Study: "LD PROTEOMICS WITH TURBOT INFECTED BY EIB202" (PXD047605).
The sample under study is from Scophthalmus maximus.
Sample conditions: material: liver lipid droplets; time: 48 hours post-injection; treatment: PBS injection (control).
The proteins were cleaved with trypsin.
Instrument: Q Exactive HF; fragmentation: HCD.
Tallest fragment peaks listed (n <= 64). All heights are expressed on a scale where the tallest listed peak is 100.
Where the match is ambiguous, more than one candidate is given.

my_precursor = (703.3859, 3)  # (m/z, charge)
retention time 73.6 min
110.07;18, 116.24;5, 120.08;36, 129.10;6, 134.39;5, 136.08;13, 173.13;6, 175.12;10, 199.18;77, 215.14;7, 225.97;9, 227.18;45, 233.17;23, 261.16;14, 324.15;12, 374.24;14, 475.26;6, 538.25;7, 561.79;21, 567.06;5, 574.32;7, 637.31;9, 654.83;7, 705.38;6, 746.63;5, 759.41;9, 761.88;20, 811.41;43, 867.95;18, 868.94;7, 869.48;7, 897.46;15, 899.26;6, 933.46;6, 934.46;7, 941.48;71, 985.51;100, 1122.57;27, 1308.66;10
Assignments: y1+ (175.12), y6+ (759.41), y8+ (985.51), y9+ (1122.57), y9++ (561.79), y10+ (1308.66), y10++ (654.83), y12++ (761.88), y13++ (811.41), y14++ (867.95), y15++ (941.48), b2+ (227.18), b3+ (374.24), a2+ (199.18), int LT (215.14), int IF-CO (233.17), int IF (261.16), int WH (324.15), int FIVD (475.26), int DVWH (538.25), imm. H (110.07), imm. F (120.08)
Rank 1: LIFIVDVWHPELTQNQR [probable]
Calculated monoisotopic mass: 2107.1215 Da | Explained intensity: 82% | Bond coverage: 9 of 16 | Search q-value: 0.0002 | Observed mass: 2107.136 Da | Residues the ladder does not order: D6-V7, P10-E11, L12-Q16